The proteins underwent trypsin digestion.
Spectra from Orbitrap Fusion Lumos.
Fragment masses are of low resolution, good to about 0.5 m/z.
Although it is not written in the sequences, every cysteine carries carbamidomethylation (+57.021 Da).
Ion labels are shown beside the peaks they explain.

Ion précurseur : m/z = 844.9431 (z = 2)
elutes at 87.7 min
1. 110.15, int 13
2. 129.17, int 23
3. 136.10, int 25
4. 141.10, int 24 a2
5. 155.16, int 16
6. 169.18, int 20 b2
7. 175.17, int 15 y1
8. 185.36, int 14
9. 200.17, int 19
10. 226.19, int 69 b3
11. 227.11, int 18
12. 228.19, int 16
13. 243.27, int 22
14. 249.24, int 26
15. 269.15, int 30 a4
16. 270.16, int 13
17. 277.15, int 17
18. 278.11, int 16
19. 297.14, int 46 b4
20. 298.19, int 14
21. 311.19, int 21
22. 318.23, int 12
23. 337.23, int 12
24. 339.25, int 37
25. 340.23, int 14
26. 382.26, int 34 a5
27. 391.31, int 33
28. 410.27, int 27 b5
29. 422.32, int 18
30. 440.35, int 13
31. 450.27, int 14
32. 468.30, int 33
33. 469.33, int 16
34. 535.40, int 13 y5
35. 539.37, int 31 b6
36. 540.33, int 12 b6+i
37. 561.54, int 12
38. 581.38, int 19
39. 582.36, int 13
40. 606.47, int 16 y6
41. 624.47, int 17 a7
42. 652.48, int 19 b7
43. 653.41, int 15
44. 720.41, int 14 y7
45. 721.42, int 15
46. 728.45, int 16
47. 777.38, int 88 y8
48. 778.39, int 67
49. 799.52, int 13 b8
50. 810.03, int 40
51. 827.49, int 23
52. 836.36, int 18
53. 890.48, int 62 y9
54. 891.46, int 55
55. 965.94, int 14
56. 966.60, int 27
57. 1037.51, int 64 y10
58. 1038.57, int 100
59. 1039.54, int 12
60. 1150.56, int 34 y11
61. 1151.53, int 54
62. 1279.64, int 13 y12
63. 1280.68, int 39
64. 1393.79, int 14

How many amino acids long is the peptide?
Residues: 17.

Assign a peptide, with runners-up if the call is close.
APGALELFLGNAGTAMR, probability 99%